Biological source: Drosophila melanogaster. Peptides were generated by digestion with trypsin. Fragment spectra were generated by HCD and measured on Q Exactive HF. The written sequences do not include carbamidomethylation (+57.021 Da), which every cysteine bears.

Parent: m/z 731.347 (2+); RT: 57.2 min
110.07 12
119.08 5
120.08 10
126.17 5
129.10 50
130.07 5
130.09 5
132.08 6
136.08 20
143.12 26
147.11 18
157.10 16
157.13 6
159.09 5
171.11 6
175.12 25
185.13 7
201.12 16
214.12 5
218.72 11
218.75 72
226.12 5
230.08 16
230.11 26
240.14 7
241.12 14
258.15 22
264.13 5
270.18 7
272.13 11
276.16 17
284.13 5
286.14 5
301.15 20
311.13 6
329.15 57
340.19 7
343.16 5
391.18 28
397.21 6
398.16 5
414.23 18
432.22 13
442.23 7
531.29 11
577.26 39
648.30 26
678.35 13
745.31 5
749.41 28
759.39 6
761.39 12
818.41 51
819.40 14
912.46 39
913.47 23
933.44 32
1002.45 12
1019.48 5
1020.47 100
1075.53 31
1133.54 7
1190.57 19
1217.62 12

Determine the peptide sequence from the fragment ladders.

For the precursor at m/z 731.347 in charge state 2+, the neutral mass is 1460.679 Da.

y ions, from the C-terminus, starting at water plus a proton (19.018):
y1 147.11: +128.09 = K
y2 276.16: +129.05 = E
y3 391.18: +115.02 = D
y4 577.26: +186.08 = W
y5 648.30: +71.04 = A
y6 761.39: +113.09 = L/I
y7 818.41: +57.02 = G
y8 933.44: +115.03 = perhaps D
y9 1020.47: +87.03 = S
y10 1133.54: +113.07 = L/I
y11 1190.57: +57.03 = G
Delta mass, final y ion to intact peptide (MH+): 271.12 = maybe D + R; order not shown

b fragments, read from the N-terminus, starting with one proton (1.007):
b ion 272.13: +271.12 = maybe D + R; order not shown
b ion 329.15: +57.02 = G
b ion 442.23: +113.08 = L/I

Putting the steps together: [gap 271.12]GLS[gap 115.03]GLAWDEK. This is not a full sequence. Leu and Ile weigh the same, so both are written L.

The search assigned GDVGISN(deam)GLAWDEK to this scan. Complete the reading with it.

271.12: GDV, 271.117 by calculation
115.03: N(deam), 115.027 by calculation
Total: 1460.678 Da calculated, 1460.679 Da from the precursor.

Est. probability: 0.98
Peak identities: 129.10 y1-H2O; 130.09 y1-NH3; 143.12 int GI-CO; 147.11 y1; 157.10 int VG; 157.13 int LA-CO; 159.09 imm(W); 171.11 int GI; 185.13 int LA; 201.12 int IS; 258.15 y2-H2O; 270.18 int VGI; 272.13 b3; 276.16 y2; 286.14 int N(deam)GL; 301.15 a4; 311.13 b4-H2O; 329.15 b4; 391.18 y3; 414.23 a5; 442.23 b5; 577.26 y4; 648.30 y5; 761.39 y6; 818.41 y7; 933.44 y8; 1002.45 y9-H2O; 1020.47 y9; 1133.54 y10; 1190.57 y11